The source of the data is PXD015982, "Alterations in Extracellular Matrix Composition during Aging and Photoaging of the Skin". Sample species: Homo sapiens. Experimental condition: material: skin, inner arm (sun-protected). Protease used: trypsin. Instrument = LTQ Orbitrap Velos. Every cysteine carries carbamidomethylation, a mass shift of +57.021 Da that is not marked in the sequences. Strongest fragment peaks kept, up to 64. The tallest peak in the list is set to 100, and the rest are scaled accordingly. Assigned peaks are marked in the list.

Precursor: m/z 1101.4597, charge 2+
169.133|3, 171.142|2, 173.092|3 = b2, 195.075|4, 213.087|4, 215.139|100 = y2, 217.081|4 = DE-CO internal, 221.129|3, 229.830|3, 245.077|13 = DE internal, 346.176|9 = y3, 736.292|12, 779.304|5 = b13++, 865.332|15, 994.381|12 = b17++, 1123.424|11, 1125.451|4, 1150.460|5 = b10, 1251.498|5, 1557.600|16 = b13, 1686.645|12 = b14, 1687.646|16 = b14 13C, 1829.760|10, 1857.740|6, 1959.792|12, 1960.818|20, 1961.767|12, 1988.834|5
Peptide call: ATFDEEEGRDEYDEVAMPV - strong
Molecular formula: C93H136N22O38S
Calculated monoisotopic mass: 2200.9107 Da
Mass error: -2.6 ppm
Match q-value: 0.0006
Observed mass: 2200.905 Da